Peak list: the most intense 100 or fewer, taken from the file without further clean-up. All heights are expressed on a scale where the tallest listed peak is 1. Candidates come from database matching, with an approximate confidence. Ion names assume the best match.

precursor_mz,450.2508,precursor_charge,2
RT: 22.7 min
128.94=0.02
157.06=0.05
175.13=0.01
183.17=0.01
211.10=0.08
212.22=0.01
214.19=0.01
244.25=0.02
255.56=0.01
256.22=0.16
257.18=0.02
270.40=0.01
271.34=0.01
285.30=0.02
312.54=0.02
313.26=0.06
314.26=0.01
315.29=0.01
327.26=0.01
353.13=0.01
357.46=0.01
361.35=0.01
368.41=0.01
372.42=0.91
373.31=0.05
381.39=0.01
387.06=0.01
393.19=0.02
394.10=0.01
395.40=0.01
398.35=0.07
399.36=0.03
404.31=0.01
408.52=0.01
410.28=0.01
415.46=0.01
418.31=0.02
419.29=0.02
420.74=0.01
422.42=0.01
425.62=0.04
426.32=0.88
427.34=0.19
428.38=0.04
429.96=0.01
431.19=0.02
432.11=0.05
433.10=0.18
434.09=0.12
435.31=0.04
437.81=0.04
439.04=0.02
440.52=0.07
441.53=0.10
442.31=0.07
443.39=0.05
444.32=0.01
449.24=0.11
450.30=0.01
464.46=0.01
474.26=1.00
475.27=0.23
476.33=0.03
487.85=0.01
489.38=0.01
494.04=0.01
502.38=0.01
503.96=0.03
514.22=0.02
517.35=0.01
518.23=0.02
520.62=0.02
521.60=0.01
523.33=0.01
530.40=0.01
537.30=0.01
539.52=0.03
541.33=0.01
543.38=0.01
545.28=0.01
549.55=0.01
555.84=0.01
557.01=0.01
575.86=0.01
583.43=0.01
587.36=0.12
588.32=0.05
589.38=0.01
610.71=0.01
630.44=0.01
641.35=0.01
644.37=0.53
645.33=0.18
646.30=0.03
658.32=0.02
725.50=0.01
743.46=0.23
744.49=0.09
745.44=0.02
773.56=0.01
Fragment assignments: 474.26 y4+, 743.46 y7+, 372.42 y7++, 426.32 b4+, 539.52 b5+, 398.35 a4+, 441.53 prec-H2O++, 427.34 b4+ M+1, 475.27 y4+ M+1, 744.49 y7+ M+1
Leading candidate: RPGDLN(+0.98)VK - tentative, 60%
Measured neutral mass: 898.487 Da

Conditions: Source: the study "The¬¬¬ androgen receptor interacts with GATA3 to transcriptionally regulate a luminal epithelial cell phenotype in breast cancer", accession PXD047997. The origin of the sample is Homo sapiens. Experimental condition: material: breast cancer cell line chromatin; extract: chromatin immunoprecipitation (RIME). Proteins were digested with trypsin. Setup: LTQ Orbitrap Velos, CID. Low-resolution MS/MS; allow 0.5 m/z on fragment masses.